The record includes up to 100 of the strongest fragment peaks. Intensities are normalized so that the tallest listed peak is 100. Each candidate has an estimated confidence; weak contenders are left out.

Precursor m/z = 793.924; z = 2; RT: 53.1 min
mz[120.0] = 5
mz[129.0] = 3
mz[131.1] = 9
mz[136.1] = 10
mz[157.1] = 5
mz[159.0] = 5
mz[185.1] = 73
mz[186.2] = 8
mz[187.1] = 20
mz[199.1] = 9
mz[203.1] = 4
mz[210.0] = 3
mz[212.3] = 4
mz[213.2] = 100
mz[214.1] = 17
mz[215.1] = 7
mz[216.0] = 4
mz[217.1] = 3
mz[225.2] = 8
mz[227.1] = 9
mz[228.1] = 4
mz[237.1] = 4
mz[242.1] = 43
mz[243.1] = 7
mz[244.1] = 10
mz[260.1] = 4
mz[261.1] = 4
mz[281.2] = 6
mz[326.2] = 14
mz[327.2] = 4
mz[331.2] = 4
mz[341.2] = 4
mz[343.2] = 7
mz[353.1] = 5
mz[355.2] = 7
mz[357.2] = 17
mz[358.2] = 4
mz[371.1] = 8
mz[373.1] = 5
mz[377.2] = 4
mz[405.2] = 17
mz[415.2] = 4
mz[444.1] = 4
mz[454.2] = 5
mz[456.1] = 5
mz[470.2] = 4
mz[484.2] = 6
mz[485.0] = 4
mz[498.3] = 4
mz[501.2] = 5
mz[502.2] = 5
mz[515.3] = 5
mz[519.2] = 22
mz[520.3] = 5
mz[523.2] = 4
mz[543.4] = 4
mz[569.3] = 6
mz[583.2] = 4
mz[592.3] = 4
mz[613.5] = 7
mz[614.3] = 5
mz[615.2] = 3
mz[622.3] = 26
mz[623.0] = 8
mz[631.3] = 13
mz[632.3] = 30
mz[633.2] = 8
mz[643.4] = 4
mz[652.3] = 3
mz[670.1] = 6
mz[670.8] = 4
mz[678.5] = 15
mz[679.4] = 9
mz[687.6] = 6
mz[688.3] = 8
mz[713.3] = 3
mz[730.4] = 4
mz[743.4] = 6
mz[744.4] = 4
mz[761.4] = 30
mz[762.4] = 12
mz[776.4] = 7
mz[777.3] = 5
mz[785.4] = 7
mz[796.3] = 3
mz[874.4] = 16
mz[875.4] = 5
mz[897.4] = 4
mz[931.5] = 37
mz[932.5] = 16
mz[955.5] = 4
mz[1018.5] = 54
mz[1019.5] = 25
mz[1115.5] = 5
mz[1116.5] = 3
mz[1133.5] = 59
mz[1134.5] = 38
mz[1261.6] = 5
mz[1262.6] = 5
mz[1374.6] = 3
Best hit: VLIQDSGLELNYGR(+10)
Conf.: 99%
Lower-ranked matches: none found
Elemental formula: C63[13C]6H113N15[15N]4O23
Monoisotopic mass: 1585.8339 Da
Bonds covered: 11 of 13
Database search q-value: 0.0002
Source protein: ABC transporter ATP-binding protein ARB1 (ARB1, P40024)
Position in protein: 95-108
Protein's organism: Saccharomyces cerevisiae
Residues whose order the peaks leave open: V1-L2, G13-R14
Annotated peaks: 136.1 Imm-Y; 185.1 y1 or a2; 213.2 b2; 225.2 y2-NH3; 242.1 y2; 326.2 b3; 405.2 y3; 454.2 b4; 502.2 y4-NH3; 519.2 y4; 520.3 y4 iso1; 569.3 b5; 622.3 y11-H2O++; 631.3 y11++; 632.3 y5; 633.2 y5 iso1; 688.3 y12++; 713.3 b7; 743.4 y6-H2O; 761.4 y6; 762.4 y6 iso1; 874.4 y7; 875.4 y7 iso1; 931.5 y8; 932.5 y8 iso1; 955.5 b9; 1018.5 y9; 1019.5 y9 iso1; 1115.5 y10-H2O; 1133.5 y10; 1134.5 y10 iso1; 1261.6 y11; 1262.6 y11 iso1; 1374.6 y12

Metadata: The sample was obtained from Saccharomyces cerevisiae. The study asks whether the conserved aspartic protease Ddi1 helps repair DNA-protein crosslinks in budding yeast. Chromatin from yeast lacking WSS1 and DDI1, complemented with either wild-type DDI1 or the protease-dead ddi1-D220A and treated with hydroxyurea, was compared by SILAC proteomics. Conditions of this sample: material: chromatin fraction. The peptides result from digestion with trypsin. Spectra from Orbitrap Fusion, fragmentation method HCD. Fragment masses are of low resolution, good to about 0.5 m/z.